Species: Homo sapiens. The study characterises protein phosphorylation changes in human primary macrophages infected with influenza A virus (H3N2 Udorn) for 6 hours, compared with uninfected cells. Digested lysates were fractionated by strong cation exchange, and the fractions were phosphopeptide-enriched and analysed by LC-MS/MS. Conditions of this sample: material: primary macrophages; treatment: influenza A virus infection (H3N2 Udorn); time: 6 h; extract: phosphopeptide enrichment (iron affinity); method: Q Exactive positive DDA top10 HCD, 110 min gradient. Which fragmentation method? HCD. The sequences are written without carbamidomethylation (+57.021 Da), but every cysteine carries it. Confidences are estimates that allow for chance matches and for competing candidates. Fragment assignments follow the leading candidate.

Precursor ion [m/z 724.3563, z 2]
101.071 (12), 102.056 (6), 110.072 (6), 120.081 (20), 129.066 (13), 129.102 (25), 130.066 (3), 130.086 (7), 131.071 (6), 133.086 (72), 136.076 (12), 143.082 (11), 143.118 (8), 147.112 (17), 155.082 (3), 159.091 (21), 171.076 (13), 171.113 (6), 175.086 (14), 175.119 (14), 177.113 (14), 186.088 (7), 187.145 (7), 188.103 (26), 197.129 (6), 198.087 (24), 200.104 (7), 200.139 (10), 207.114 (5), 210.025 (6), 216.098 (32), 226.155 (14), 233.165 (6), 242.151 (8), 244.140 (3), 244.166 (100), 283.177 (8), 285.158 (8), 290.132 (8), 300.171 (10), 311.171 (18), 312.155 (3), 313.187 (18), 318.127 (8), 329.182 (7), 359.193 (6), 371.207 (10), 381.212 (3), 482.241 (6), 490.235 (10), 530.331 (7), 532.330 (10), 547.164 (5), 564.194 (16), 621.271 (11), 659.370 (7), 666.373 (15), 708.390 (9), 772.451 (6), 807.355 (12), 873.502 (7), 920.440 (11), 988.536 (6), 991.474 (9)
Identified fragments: 147.112: y1 | 244.166: y2 | 359.193: y3 | 490.235: y4 | 621.271: y5 | 807.355: y6 | 920.440: y7 | 991.474: y8 | 216.098: b2 | 329.182: b3 | 129.102: y1-H2O | 130.086: y1-NH3 | 226.155: y2-H2O | 198.087: b2-H2O | 311.171: b3-H2O | 312.155: b3-NH3 | 188.103: a2 | 313.187: LQA internal | 371.207: AIW internal | 564.194: WMMD internal | 101.071: immonium Q | 159.091: immonium W
Interpretation: NTLQAIWMMDPK
Match probability: 99%
Calculated mass: 1446.6999 Da
Precursor mass error: -1.3 ppm
Matched intensity: 50%
From protein: Heat shock protein 75 kDa, mitochondrial (TRAP1, Q12931)
Organism: Homo sapiens
Neutral mass: 1446.698 Da